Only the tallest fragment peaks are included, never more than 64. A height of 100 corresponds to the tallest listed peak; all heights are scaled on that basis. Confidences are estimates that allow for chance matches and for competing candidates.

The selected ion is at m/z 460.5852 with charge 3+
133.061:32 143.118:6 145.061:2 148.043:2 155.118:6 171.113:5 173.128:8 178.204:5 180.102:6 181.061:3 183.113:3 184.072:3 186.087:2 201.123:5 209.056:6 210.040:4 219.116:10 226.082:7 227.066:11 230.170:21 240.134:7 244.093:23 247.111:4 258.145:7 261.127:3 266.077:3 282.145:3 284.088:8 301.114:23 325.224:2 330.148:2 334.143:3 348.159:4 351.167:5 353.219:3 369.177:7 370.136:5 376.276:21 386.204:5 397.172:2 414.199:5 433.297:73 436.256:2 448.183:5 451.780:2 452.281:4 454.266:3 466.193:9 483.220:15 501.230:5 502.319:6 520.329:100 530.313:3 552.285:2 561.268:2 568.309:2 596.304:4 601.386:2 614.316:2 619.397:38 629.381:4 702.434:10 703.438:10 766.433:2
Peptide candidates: {"DQGLSIM[+15.9949]VSGK[+229.1629]": "99%"}
Mods: oxidation on M7 and a TMT 6/10/11-plex tag on K11
Calculated mass: 1378.7329 Da
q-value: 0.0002
Source protein: Vigilin (Hdlbp, Q8VDJ3)
Position in protein: 122-132
Measured neutral mass: 1378.734 Da
Fragment ions:
143.118,int. GL-CO
145.061,int. SG
171.113,int. GL
173.128,int. LS-CO
183.113,int. LS-H2O
186.087,int. QG
201.123,int. LS
219.116,int. M[+15.9949]V-CO
226.082,b2-H2O
227.066,b2-NH3
230.170,cleaved tag
240.134,int. GLS-H2O
244.093,b2
247.111,int. M[+15.9949]V
258.145,int. GLS
261.127,int. IM[+15.9949]
284.088,b3-NH3
301.114,b3
330.148,int. SIM[+15.9949]-H2O
334.143,int. M[+15.9949]VS
348.159,int. SIM[+15.9949]
376.276,y1
386.204,a4
397.172,b4-NH3
414.199,b4
433.297,y2
483.220,b5-H2O
501.230,b5
502.319,y3-H2O
520.329,y3
596.304,b6-H2O
601.386,y4-H2O
614.316,b6
619.397,y4
702.434,y5-CH4SO
766.433,y5

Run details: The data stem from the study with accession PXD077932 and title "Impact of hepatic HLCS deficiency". Sample species: Mus musculus. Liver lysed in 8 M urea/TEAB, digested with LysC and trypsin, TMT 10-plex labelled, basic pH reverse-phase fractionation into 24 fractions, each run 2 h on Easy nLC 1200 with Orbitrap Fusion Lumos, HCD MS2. The sample: run type: fraction series; material: liver; genotype: Hlcs floxed; time: 24 h fasted; tmt mix: eGFP-injected control and iCre-injected Hlcs liver knockout; fraction: 19. Proteins were cut into peptides with trypsin. Instrument: Orbitrap Fusion Lumos; fragmentation: HCD.